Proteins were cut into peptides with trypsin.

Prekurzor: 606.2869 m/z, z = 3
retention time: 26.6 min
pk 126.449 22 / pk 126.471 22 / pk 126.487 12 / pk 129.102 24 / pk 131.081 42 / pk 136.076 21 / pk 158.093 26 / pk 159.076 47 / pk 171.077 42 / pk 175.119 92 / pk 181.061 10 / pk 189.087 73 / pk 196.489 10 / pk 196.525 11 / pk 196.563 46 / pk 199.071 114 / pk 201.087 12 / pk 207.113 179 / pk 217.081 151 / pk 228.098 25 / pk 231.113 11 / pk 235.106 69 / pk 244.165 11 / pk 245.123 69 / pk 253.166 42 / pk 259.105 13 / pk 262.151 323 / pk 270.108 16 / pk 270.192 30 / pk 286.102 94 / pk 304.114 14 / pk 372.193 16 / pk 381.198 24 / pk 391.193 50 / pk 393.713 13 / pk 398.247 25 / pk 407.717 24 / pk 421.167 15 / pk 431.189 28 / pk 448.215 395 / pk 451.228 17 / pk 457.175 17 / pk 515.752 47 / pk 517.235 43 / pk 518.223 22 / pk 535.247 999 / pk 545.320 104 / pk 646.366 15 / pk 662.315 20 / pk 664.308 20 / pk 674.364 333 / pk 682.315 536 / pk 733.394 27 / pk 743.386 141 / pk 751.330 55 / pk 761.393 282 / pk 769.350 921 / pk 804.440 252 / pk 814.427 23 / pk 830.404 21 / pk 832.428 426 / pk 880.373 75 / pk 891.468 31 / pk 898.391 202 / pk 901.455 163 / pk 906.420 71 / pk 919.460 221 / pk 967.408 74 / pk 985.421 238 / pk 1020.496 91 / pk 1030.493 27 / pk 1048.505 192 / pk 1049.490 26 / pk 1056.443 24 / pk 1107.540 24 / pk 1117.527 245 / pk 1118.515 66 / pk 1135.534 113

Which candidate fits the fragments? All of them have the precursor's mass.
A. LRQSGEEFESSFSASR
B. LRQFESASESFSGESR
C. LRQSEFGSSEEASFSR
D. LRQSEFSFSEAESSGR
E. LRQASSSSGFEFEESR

B
Matched b and y fragment ions: 4 for A, 19 for B, 7 for C, 7 for D and 5 for E.

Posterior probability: 98%
What each peak is:
131.081 internal-SA-CO
158.093 y1-NH3
159.076 internal-SA
175.119 y1
189.087 internal-ES-CO
199.071 internal-ES-H2O
207.113 internal-SF-CO
217.081 internal-ES
235.106 internal-SF
245.123 y2-NH3
253.166 b2-NH3
262.151 y2
270.192 b2
286.102 internal-SES-H2O
304.114 internal-SES
372.193 b6-H2O^2+
381.198 b6^2+
391.193 y3
398.247 b3
407.717 b7-H2O^2+
431.189 y4-NH3
448.215 y4
451.228 b8-H2O^2+
515.752 b9-H2O^2+
517.235 y5-H2O
518.223 y5-NH3
535.247 y5
545.320 b4
646.366 a5
664.308 y6-H2O
674.364 b5
682.315 y6
733.394 a6
743.386 b6-H2O
751.330 y7-H2O
761.393 b6
769.350 y7
804.440 a7
814.427 b7-H2O
832.428 b7
880.373 y8-H2O
891.468 a8
898.391 y8
901.455 b8-H2O
919.460 b8
967.408 y9-H2O
985.421 y9
1030.493 b9-H2O
1048.505 b9
1107.540 a10
1117.527 b10-H2O
1118.515 b10-NH3
1135.534 b10